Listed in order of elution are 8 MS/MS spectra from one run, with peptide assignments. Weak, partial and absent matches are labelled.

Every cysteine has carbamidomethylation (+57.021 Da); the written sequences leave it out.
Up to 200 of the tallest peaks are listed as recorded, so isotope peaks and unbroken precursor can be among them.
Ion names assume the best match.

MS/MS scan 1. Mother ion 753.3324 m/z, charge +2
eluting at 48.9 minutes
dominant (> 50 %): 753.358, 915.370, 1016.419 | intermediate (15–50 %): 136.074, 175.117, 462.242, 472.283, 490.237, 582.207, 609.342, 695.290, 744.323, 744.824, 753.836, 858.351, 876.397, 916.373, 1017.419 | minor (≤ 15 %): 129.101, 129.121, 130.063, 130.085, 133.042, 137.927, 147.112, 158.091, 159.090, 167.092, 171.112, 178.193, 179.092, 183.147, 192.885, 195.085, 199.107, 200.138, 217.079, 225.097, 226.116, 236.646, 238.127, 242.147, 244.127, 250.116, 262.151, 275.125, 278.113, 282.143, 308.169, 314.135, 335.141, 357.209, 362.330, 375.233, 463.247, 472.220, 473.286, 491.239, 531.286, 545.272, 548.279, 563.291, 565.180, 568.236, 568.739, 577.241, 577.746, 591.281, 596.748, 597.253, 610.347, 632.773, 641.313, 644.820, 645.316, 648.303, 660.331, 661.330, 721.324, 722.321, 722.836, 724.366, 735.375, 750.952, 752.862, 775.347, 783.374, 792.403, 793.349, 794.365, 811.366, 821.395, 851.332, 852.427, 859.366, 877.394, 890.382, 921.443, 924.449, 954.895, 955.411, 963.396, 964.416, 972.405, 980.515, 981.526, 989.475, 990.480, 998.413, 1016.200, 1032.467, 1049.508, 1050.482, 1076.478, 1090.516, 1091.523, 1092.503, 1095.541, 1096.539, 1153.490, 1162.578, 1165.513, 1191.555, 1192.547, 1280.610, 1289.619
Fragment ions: 175.117 y1+ +R, 582.207 y4+ +SCC, 695.290 y5+ +L, 858.351 y6+ +Y, 915.370 y7+ +G, 1016.419 y8+ +T, 577.241 y9++ +H, 490.237 b5+, 591.281 b6+ +T, 648.303 b7+ +G, 811.366 b8+ +Y, 924.449 b9+ +L, 158.091 y1-NH3+, 565.180 y4-NH3+, 998.413 y8-H2O+, 568.236 y9-H2O++, 596.748 y10-H2O++, 793.349 b8-H2O+, 462.242 a5+, 563.291 a6+, 783.374 a8+, 744.323 prec-H2O++, 167.092 internal GH-CO, 195.085 internal GH, 242.147 internal LAG, 133.042 immonium C(cam), 136.074 immonium Y, 463.247 a5+ 13C, 491.239 b5+ 13C, 568.739 y9-H2O++ 13C, 577.746 y9++ 13C, 597.253 y10-H2O++ 13C, 744.824 prec-H2O++ 13C, 916.373 y7+ 13C, 1017.419 y8+ 13C
Candidates, best first:
1) (-18.01)-ELAGHTGYLSCCR [55%]

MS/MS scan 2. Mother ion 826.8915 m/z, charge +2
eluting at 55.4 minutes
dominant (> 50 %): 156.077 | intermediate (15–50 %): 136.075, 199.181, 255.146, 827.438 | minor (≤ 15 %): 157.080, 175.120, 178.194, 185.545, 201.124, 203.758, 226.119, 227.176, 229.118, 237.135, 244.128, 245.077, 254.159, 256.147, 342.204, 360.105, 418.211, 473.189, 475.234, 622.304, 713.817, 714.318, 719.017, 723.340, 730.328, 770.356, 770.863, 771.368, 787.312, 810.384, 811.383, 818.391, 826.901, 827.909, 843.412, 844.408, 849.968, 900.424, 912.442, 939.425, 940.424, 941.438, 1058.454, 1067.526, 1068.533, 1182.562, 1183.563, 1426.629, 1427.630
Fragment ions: 156.077 y1+ +H, 255.146 y2+ +V, 418.211 y3+ +Y, 475.234 y4+ +G, 622.304 y5+ +F, 723.340 y6+ +T, 810.384 y7+ +S, 939.425 y8+ +E, 1067.526 y9+ +K, 1182.562 y10+ +D, 1426.629 y12+ +DE, 713.817 y12++, 770.356 y13++ +L, 227.176 b2+ +IL, 342.204 b3+ +D, 843.412 b7+, 237.135 y2-H2O+, 912.442 b8-H2O+, 199.181 a2+, 818.391 prec-NH3++, 826.901 prec++, 201.124 internal LD-CO, 229.118 internal LD, 244.128 internal DK, 245.077 internal DE, 360.105 internal DED, 473.189 internal LDED, 136.075 immonium Y, 157.080 y1+ 13C, 256.147 y2+ 13C, 714.318 y12++ 13C, 770.863 y13++ 13C, 771.368 y13++ 13C2, 811.383 y7+ 13C, 844.408 b7+ 13C, 940.424 y8+ 13C, 1068.533 y9+ 13C, 1183.563 y10+ 13C, 1427.630 y12+ 13C
Candidates, best first:
1) ILDEDKESTFGYVH [99%]

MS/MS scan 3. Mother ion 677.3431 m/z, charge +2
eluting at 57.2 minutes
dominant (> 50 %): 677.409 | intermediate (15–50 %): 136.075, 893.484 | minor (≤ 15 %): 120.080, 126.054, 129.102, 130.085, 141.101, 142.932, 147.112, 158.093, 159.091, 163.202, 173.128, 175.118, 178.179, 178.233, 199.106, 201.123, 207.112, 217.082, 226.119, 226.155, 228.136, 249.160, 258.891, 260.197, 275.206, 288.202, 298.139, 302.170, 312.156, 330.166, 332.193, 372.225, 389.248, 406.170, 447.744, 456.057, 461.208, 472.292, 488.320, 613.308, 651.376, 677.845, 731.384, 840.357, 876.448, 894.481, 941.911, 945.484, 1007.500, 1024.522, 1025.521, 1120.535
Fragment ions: 147.112 y1+ +K, 275.206 y2+ +K, 389.248 y3+ +N, 488.320 y4+ +V, 651.376 y5+ +Y, 893.484 y7+ +NQ, 1024.522 y8+ +M, 217.082 b2+ +(+27.99)-TS, 330.166 b3+ +L, 461.208 b4+ +M, 129.102 y1-H2O+, 130.085 y1-NH3+, 372.225 y3-NH3+, 876.448 y7-NH3+, 1007.500 y8-NH3+, 312.156 b3-H2O+, 302.170 a3+, 173.128 internal SL-CO, 201.123 internal SL, 406.170 internal NQY, 136.075 immonium Y, 894.481 y7+ 13C, 1025.521 y8+ 13C
Candidates, best first:
1) (+27.99)-TSLMNQYVNKK [75%]
2) TS(+27.99)LMNQYVNKK [10%]
Same sequence; the site is what is uncertain.

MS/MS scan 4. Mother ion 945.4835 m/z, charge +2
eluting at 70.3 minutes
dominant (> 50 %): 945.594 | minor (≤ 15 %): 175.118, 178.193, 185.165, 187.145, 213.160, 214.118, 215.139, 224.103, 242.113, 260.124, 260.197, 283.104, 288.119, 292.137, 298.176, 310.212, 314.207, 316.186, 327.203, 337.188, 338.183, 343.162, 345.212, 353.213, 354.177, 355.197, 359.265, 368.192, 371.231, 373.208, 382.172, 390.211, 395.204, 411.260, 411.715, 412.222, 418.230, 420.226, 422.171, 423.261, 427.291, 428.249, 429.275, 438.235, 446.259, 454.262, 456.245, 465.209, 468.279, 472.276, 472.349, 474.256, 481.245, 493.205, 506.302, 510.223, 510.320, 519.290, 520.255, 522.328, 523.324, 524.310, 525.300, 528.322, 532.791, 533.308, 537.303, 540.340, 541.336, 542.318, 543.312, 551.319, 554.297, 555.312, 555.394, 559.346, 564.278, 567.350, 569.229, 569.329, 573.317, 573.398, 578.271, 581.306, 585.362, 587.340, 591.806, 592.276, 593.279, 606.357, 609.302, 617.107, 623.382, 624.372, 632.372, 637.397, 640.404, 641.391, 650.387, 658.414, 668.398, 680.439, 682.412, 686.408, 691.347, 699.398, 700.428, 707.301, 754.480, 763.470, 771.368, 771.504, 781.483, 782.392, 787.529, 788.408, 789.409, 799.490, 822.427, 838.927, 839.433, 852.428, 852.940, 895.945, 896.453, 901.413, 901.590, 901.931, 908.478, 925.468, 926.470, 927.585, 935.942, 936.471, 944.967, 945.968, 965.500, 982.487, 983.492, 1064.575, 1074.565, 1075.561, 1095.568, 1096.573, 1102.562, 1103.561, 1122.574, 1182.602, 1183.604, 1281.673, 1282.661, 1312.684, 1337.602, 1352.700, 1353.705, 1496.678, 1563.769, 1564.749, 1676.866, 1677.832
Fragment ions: 175.118 y1+ +R, 390.211 y4+ +SGA, 578.271 y6+ +GM, 788.408 y8+ +PI, 925.468 y9+ +H, 982.487 y10+ +G, 1095.568 y11+ +L, 1182.602 y12+ +S, 591.806 y12++, 1281.673 y13+ +V, 1352.700 y14+ +A, 1563.769 y17+ +N(-17.03)GG, 782.392 y17++, 1676.866 y18+ +I, 838.927 y18++, 895.945 y19++ +N, 214.118 b2+ +VN, 327.203 b3+ +I, 481.245 b5+ +N(-17.03)G, 609.302 b7+ +GA, 908.478 b10+ +VSL, 965.500 b11+ +G, 1102.562 b12+ +H, 520.255 b6-H2O+, 592.276 b7-NH3+, 581.306 a7+, 1074.565 a12+, 936.471 prec-H2O++, 283.104 internal N(-17.03)GGA, 371.231 internal AVSL, 382.172 internal NIN(-17.03)G, 395.204 internal SLGH, 593.279 b7-NH3+ 13C, 789.409 y8+ 13C, 839.433 y18++ 13C, 896.453 y19++ 13C, 926.470 y9+ 13C, 983.492 y10+ 13C, 1075.561 a12+ 13C, 1096.573 y11+ 13C, 1103.561 b12+ 13C, 1183.604 y12+ 13C, 1353.705 y14+ 13C
Candidates, best first:
1) VNIN(-17.03)GGAVSLGHPIGMSGAR [70%]

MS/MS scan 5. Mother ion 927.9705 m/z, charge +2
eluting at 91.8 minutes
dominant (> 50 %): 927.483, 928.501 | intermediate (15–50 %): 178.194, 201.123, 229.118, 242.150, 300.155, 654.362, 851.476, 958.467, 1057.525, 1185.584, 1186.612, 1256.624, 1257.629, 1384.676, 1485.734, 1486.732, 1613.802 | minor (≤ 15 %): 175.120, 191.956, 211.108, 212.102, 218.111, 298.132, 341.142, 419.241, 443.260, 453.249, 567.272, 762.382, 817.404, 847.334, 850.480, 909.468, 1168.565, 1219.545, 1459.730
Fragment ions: 175.120 y1+ +R, 419.241 y3+ +IM, 958.467 y8+, 1057.525 y9+ +V, 1185.584 y10+ +Q, 1256.624 y11+ +A, 1384.676 y12+ +Q, 1485.734 y13+ +T, 1613.802 y14+ +Q, 242.150 b2+ +LQ, 1168.565 y10-NH3+, 453.249 b4-H2O+, 201.123 internal EV-CO, 211.108 internal D(-18.01)I, 229.118 internal EV, 1257.629 y11+ 13C, 1486.732 y13+ 13C
Candidates, best first:
1) LQQTQAQVDEVVD(-18.01)IMR [45%]
2) LQQTQAQVD(-18.01)EVVDIMR [35%]
3) LQQTQAQVDE(-18.01)VVDIMR [5%]
Same sequence; the site is what is uncertain.

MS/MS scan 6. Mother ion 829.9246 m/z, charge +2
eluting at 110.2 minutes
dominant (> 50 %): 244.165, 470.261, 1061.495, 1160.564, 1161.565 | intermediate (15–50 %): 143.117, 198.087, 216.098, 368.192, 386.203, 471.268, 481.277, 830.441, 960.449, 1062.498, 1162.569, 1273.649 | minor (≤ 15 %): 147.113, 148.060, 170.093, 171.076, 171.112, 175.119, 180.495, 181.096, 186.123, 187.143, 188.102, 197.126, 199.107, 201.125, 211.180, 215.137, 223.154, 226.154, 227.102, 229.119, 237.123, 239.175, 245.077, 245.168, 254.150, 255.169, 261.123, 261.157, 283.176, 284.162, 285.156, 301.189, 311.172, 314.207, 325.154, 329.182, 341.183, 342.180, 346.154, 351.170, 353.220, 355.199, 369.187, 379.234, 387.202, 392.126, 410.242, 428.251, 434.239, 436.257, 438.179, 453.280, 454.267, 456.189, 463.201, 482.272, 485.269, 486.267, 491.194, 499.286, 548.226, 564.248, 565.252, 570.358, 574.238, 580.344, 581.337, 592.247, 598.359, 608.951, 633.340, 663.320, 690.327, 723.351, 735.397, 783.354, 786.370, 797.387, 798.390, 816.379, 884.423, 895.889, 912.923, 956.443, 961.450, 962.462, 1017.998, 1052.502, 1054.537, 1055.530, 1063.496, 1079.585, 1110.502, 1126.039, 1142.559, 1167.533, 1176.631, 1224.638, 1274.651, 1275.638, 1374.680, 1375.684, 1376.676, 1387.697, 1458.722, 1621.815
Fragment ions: 147.113 y1+ +K, 244.165 y2+ +P, 470.261 y4+ +PE, 797.387 y7+ +D(-18.01)MV, 960.449 y8+ +Y, 1061.495 y9+ +T, 1160.564 y10+ +V, 1273.649 y11+ +L, 171.112 b2+ +GI, 285.156 b3+ +N, 386.203 b4+ +T, 499.286 b5+ +L, 598.359 b6+ +V, 226.154 y2-H2O+, 355.199 y3-H2O+, 1142.559 y10-H2O+, 368.192 b4-H2O+, 481.277 b5-H2O+, 580.344 b6-H2O+, 143.117 a2+, 570.358 a6+, 187.143 internal TL-CO, 188.102 internal NT-CO, 197.126 internal VP, 198.087 internal NT-H2O, 199.107 internal PE-CO, 201.125 internal VT, 215.137 internal TL, 216.098 internal NT, 227.102 internal PE, 311.172 internal INT-H2O, 314.207 internal TLV, 329.182 internal INT, 392.126 internal YD(-18.01)M, 428.251 internal NTLV, 491.194 internal YD(-18.01)MV, 245.168 y2+ 13C, 471.268 y4+ 13C, 798.390 y7+ 13C, 961.450 y8+ 13C, 962.462 y8+ 13C2, 1062.498 y9+ 13C, 1063.496 y9+ 13C2, 1161.565 y10+ 13C, 1162.569 y10+ 13C2, 1274.651 y11+ 13C
Candidates, best first:
1) GINTLVTYD(-18.01)MVPEPK [85%]

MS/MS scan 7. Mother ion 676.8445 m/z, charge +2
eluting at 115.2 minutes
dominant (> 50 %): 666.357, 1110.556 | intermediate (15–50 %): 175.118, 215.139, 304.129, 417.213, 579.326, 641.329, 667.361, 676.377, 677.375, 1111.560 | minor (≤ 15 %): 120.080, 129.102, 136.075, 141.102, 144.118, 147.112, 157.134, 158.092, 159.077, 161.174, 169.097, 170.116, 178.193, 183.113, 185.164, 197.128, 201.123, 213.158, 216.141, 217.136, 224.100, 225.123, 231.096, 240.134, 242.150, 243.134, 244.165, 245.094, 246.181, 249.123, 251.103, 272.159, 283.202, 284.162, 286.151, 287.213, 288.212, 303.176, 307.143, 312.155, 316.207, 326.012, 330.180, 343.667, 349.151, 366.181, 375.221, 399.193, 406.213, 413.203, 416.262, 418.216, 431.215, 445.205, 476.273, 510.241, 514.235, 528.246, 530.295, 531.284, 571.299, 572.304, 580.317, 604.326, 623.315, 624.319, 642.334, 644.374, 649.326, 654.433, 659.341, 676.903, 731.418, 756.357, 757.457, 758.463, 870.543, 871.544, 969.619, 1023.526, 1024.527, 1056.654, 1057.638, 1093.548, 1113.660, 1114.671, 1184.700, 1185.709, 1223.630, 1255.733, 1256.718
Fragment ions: 175.118 y1+ +R, 303.176 y2+ +Q, 416.262 y3+ +L, 579.326 y4+ +Y, 666.357 y5+ +S, 1023.526 y8+ +D(-18.01)FI, 1110.556 y9+ +S, 1223.630 y10+ +L, 243.134 b2+ +EL, 158.092 y1-NH3+, 286.151 y2-NH3+, 649.326 y5-NH3+, 225.123 b2-H2O+, 312.155 b3-H2O+, 756.357 b7-H2O+, 215.139 a2+, 183.113 internal LS-H2O, 201.123 internal LS, 242.150 internal LQ, 245.094 internal D(-18.01)F, 251.103 internal SY, 445.205 internal LSD(-18.01)F, 120.080 immonium F, 136.075 immonium Y, 216.141 a2+ 13C, 667.361 y5+ 13C, 1024.527 y8+ 13C, 1111.560 y9+ 13C
Candidates, best first:
1) ELSD(-18.01)FISYLQR [85%]

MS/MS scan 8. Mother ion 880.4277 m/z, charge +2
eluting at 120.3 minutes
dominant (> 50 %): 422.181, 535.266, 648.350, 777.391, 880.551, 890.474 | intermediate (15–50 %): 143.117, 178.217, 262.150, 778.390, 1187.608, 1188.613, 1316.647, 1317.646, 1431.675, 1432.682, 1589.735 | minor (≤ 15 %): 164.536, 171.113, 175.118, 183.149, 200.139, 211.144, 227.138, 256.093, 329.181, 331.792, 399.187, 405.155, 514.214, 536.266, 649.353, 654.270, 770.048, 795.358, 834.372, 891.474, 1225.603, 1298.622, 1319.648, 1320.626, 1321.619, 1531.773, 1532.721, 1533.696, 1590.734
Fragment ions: 175.118 y1+ +R, 262.150 y2+ +S, 422.181 y3+ +C, 535.266 y4+ +I, 648.350 y5+ +I, 777.391 y6+ +E, 890.474 y7+ +I, 1187.608 y10+ +D(-18.01)SL, 1316.647 y11+ +E, 1431.675 y12+ +D, 1532.721 y13+ +T, 1589.735 y14+ +G, 171.113 b2+ +GL, 329.181 b4+ +GT, 1225.603 b12+, 405.155 y3-NH3+, 143.117 a2+, 200.139 a3+, 536.266 y4+ 13C, 649.353 y5+ 13C, 778.390 y6+ 13C, 891.474 y7+ 13C, 1188.613 y10+ 13C, 1317.646 y11+ 13C, 1432.682 y12+ 13C, 1590.734 y14+ 13C
Candidates, best first:
1) GLGTDED(-18.01)SLIEIICSR [70%]
2) GLGTDEDS(-18.01)LIEIICSR [20%]
Same sequence; the site is what is uncertain.

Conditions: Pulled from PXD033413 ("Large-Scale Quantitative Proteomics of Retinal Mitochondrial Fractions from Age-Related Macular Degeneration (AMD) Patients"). Organism(s): Homo sapiens. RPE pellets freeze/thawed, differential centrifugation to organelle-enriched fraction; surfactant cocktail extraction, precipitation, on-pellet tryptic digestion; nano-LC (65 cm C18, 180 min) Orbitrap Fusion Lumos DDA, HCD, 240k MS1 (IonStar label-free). Conditions of this sample: material: retinal pigment epithelium, organelle-enriched fraction; clinical group: early AMD (Minnesota Grading System stage 2). The protease used was trypsin. MS instrument: Orbitrap Fusion Lumos.